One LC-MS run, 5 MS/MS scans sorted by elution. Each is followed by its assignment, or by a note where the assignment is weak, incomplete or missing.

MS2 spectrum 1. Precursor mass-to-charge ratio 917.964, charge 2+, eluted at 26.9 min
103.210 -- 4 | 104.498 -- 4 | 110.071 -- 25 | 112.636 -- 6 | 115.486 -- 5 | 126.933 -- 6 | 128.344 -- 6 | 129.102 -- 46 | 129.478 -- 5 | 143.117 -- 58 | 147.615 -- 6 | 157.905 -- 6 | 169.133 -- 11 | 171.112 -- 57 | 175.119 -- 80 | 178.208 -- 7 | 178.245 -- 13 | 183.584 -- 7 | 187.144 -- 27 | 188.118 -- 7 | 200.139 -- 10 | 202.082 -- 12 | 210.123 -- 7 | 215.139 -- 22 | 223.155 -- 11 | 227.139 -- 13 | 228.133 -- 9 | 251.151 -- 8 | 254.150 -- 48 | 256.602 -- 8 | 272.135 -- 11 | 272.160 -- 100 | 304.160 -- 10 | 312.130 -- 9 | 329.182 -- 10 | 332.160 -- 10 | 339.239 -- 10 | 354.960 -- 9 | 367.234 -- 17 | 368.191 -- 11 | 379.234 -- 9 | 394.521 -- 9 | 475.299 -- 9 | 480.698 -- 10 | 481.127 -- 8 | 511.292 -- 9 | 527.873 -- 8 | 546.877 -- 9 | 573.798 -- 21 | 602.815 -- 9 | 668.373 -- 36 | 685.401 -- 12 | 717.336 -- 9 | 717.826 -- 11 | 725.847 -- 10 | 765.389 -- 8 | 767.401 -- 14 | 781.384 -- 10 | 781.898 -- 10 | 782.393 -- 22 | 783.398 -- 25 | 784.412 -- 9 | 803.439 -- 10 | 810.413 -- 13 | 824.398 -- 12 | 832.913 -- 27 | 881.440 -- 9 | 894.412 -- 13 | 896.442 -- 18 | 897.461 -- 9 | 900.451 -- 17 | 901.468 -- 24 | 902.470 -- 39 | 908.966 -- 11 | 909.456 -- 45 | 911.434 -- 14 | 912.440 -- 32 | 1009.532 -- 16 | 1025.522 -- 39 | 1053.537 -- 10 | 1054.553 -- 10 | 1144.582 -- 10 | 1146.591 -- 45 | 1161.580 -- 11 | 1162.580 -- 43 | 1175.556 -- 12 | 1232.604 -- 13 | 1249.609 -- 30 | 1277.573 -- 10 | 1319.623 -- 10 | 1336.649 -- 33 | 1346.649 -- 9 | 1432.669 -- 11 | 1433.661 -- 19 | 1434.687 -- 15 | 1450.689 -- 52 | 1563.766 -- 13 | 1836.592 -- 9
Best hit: no reliable match
Measured neutral mass: 1833.913 Da

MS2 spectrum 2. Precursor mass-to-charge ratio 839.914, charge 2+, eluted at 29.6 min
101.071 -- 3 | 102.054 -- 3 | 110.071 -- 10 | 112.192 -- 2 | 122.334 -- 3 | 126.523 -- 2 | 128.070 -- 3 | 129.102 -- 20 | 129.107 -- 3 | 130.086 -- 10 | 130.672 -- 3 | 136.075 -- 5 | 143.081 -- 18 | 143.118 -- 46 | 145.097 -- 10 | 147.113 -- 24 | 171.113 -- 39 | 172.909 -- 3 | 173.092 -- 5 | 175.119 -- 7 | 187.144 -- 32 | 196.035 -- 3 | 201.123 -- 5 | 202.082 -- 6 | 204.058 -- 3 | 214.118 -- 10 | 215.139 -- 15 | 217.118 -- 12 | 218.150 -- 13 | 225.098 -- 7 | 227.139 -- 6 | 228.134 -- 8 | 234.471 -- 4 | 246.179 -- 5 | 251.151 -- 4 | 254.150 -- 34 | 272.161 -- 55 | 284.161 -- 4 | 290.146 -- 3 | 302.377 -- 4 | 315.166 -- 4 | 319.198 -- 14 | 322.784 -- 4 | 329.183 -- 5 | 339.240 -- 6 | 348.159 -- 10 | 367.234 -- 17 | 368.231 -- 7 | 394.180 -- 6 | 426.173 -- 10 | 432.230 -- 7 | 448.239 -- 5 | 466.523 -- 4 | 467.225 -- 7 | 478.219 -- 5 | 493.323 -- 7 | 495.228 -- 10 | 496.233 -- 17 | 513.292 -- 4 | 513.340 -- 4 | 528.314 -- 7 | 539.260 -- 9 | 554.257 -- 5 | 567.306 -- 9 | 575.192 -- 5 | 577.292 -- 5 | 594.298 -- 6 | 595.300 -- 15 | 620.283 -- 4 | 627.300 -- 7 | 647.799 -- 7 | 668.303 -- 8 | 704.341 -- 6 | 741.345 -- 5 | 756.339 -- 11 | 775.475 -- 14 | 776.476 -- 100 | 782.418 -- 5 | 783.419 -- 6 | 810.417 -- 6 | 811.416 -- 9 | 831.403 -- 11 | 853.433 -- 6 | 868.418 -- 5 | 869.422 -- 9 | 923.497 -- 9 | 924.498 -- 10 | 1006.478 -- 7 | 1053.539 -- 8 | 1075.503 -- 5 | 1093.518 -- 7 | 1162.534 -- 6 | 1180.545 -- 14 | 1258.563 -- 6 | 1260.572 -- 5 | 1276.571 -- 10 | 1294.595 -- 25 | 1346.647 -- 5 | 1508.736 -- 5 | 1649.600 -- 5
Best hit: not identified
Measured neutral mass: 1677.813 Da

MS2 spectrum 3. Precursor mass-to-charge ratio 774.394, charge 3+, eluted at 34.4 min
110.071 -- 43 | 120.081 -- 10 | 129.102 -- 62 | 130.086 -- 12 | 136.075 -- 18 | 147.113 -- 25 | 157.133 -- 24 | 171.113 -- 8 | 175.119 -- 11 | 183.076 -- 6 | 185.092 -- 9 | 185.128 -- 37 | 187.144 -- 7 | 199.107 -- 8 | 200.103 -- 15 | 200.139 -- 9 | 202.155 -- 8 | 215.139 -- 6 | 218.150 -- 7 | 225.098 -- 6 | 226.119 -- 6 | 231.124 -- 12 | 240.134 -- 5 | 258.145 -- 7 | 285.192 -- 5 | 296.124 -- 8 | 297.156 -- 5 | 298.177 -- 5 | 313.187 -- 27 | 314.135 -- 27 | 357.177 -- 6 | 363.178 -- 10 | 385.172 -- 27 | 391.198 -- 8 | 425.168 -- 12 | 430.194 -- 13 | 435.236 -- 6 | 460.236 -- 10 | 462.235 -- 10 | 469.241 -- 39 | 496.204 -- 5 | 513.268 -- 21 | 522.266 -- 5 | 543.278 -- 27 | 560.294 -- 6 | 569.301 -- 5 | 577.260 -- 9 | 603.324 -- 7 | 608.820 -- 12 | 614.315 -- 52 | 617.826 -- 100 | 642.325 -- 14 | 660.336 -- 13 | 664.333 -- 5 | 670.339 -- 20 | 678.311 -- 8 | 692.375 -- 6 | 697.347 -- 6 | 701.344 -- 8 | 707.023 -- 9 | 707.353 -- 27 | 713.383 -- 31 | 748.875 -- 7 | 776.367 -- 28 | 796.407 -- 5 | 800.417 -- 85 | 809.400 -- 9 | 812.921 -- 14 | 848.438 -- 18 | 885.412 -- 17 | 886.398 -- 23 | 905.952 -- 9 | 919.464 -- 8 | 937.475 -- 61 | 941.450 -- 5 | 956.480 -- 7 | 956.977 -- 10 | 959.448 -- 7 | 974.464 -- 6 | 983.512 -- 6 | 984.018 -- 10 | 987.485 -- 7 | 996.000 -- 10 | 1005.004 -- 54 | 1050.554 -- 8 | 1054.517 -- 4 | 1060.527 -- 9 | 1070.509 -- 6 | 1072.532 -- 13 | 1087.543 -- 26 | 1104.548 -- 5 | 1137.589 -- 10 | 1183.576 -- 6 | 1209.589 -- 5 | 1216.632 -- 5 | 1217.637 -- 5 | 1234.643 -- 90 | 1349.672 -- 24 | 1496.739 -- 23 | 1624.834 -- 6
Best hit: IAQPTDAKFDPSIHSVALN(-17.03)GEK
Match probability: 70%
Other candidates: none found
Measured neutral mass: 2320.160 Da
Peaks accounted for: 147.113 (y(1)); 430.194 (y(4)); 543.278 (y(5)); 614.315 (y(6)); 713.383 (y(7)); 800.417 (y(8)); 937.475 (y(9)); 469.241 (y(9)²⁺); 1050.554 (y(10)); 1137.589 (y(11)); 569.301 (y(11)²⁺); 1234.643 (y(12)); 617.826 (y(12)²⁺); 1349.672 (y(13)); 1496.739 (y(14)); 748.875 (y(14)²⁺); 1624.834 (y(15)); 812.921 (y(15)²⁺); 848.438 (y(16)²⁺); 905.952 (y(17)²⁺); 956.480 (y(18)²⁺); 1005.004 (y(19)²⁺); 670.339 (y(19)³⁺); 1104.548 (y(21)²⁺); 185.128 (b(2)); 313.187 (b(3)); 697.347 (b(7)); 1087.543 (b(10)); 129.102 (y(1)-H2O); 130.086 (y(1)-NH3); 258.145 (y(2)-H2O); 919.464 (y(9)-H2O); 460.236 (y(9)-H2O²⁺); 560.294 (y(11)-H2O²⁺); 1216.632 (y(12)-H2O); 608.820 (y(12)-H2O²⁺); 996.000 (y(19)-H2O²⁺); 1060.527 (y(20)-NH3²⁺); 1070.509 (b(10)-NH3); 157.133 (a(2)); 285.192 (a(3)); 171.113 (int(VA)); 185.092 (int(PS)); 199.107 (int(PT)); 200.103 (int(AQ)); 200.139 (int(AK)); 225.098 (int(HS)); 226.119 (int(QP)); 296.124 (int(PTD-H2O)); 297.156 (int(AQP)); 298.177 (int(PSI)); 314.135 (int(PTD)); 385.172 (int(PTDA)); 391.198 (int(KFD)); 435.236 (int(PSIH)); 462.235 (int(DAKF)); 513.268 (int(PTDAK)); 522.266 (int(PSIHS)); 660.336 (int(PTDAKF)); 110.071 (imm. H); 120.081 (imm. F); 956.977 (y(18)²⁺ M+1); 1217.637 (y(12)-H2O M+1)

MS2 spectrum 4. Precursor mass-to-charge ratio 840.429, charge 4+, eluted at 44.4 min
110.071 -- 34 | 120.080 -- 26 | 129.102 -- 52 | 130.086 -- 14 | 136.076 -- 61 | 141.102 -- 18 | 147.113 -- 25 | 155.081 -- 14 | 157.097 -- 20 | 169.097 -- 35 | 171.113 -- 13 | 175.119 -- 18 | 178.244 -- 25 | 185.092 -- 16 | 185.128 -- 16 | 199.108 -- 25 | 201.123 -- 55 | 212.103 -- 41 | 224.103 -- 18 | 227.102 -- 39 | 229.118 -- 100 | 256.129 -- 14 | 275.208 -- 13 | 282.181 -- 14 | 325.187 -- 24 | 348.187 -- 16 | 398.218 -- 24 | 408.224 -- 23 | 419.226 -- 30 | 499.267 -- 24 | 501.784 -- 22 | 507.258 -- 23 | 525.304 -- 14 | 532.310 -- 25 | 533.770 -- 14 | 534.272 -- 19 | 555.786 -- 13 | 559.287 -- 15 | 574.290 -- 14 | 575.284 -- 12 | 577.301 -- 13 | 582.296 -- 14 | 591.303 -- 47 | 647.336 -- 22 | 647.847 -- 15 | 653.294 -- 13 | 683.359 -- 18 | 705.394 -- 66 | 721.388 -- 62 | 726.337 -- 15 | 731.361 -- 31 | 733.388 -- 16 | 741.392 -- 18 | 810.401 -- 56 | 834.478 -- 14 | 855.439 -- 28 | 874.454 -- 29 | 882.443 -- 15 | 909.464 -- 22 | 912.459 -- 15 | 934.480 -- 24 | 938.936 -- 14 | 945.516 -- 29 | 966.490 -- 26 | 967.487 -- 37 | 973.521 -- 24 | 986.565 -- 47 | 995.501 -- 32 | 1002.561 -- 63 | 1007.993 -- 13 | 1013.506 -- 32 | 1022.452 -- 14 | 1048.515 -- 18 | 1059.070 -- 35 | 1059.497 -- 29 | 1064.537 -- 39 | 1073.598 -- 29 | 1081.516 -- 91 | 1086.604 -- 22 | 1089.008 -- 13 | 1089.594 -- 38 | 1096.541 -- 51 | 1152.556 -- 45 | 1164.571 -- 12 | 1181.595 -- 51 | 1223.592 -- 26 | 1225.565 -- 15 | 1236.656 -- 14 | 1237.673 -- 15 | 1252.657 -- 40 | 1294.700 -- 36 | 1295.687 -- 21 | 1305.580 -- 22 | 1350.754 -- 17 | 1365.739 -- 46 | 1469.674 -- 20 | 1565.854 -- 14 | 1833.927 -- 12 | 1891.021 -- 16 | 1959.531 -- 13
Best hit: FLHTLENM(+15.99)GPSPEPNLTVLYSPALP(+15.99)EGFKK
Match probability: 60%
Other candidates: FLHTLENM(+15.99)GPSPEPNLTVLYSP(+15.99)ALPEGFKK (prob. 10%)
The peaks do not settle the modification site.
Measured neutral mass: 3357.687 Da
Peaks accounted for, assuming the first: 147.113 (y(1)); 275.208 (y(2)); 721.388 (y(6)); 834.478 (y(7)); 1002.561 (y(9)); 501.784 (y(9)²⁺); 1089.594 (y(10)); 1252.657 (y(11)); 1365.739 (y(12)); 1565.854 (y(14)); 945.516 (y(17)²⁺); 398.218 (b(3)); 499.267 (b(4)); 741.392 (b(6)); 855.439 (b(7)); 1059.497 (b(9)); 1469.674 (b(13)); 129.102 (y(1)-H2O); 130.086 (y(1)-NH3); 995.501 (b(9)-CH4SO); 1225.565 (b(11)-H2O); 726.337 (b(13)-H2O²⁺); 256.129 (int(SPA)); 282.181 (int(PAL)); 325.187 (int(PNL)); 525.304 (int(PNLTV)); 575.284 (int(P(+15.99)EGFK)); 110.071 (imm. H); 120.080 (imm. F); 136.076 (imm. Y)

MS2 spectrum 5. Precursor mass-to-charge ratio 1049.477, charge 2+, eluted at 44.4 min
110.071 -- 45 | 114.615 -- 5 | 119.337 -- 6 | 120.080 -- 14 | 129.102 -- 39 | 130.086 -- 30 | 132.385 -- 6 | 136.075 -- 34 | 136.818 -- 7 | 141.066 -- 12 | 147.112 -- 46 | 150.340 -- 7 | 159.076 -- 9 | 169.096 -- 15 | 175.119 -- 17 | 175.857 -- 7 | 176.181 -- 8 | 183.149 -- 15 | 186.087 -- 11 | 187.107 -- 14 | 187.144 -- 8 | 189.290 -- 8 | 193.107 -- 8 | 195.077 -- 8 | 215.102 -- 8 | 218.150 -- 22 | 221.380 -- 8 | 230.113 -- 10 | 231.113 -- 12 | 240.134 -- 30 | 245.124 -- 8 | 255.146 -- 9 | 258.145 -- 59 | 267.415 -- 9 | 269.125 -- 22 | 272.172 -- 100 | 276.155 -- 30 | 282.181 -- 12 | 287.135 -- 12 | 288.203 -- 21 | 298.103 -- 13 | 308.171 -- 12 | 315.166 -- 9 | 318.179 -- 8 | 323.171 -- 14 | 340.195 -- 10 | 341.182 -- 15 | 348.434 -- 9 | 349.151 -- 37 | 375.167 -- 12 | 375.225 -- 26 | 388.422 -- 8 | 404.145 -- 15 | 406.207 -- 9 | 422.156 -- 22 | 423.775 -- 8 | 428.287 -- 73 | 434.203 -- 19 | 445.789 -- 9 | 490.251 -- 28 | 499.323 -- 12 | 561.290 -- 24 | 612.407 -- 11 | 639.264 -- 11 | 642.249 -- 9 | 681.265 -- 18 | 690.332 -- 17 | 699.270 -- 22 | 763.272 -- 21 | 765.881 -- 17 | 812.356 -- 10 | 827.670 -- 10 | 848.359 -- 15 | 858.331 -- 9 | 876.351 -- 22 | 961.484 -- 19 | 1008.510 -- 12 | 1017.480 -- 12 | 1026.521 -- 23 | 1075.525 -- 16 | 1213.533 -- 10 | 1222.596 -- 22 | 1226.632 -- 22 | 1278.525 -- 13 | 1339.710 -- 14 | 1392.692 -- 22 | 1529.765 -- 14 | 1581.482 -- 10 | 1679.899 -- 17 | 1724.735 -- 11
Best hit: (+42.01)-YDTM(+15.99)HGIFNGTIEADVEK
Match probability: 90%
Other candidates: none found
Bonds covered: 13 of 17 | Measured neutral mass: 2096.939 Da
Peaks accounted for: 147.112 (y(1)); 276.155 (y(2)); 375.225 (y(3)); 490.251 (y(4)); 561.290 (y(5)); 690.332 (y(6)); 961.484 (y(9)); 1075.525 (y(10)); 1222.596 (y(11)); 1392.692 (y(13)); 1529.765 (y(14)); 422.156 (b(3)); 763.272 (b(6)); 876.351 (b(7)); 129.102 (y(1)-H2O); 130.086 (y(1)-NH3); 258.145 (y(2)-H2O); 404.145 (b(3)-H2O); 642.249 (b(5)-CH4SO); 699.270 (b(6)-CH4SO); 812.356 (b(7)-CH4SO); 639.264 (b(11)-H2O²⁺); 848.359 (a(7)); 1017.480 (p-CH4SO²⁺); 308.171 (int(HGI)); 318.179 (int(GIF)); 110.071 (imm. H); 120.080 (imm. F); 136.075 (imm. Y)

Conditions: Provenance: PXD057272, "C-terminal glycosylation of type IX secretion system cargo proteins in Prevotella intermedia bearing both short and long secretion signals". The sample derives from Prevotella intermedia ATCC 25611 = DSM 20706. Experimental condition: strain: ATCC 25611; medium: brain-heart infusion and tryptic soy broth with hemin, vitamin K and cysteine; time: 24 h growth. The protease here was trypsin. Instrument for these spectra: Orbitrap Fusion Lumos.